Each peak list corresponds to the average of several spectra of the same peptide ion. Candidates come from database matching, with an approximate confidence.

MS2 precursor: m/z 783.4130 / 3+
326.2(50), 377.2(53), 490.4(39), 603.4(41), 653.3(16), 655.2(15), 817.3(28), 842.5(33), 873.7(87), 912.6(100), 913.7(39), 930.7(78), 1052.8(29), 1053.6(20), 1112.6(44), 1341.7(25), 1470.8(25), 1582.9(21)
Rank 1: ILVYNYLENNSLAHTLLDSR (90%)
Modifications: none | Elemental formula: C105H166N28O33 | Theoretical neutral mass: 2347.2172 Da | Explained intensity: 80% | Backbone bonds with an ion: 7 of 19
Ion assignments:
326.2(50) (b3), 377.2(53) (y3), 490.4(39) (y4), 603.4(41) (y5 or b5), 653.3(16) (b11-H2O²⁺), 655.2(15) (none), 817.3(28) (none), 842.5(33) (none), 873.7(87) (y15²⁺ or b15²⁺), 912.6(100) (y8), 913.7(39) (y8 13C), 930.7(78) (y16²⁺), 1052.8(29) (y18-H2O²⁺), 1053.6(20) (none), 1112.6(44) (y10), 1341.7(25) (none), 1470.8(25) (none), 1582.9(21) (y14)

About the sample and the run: Taxon: Zea mays. Fragmentation mode: HCD. Low-resolution MS/MS; allow 0.5 m/z on fragment masses.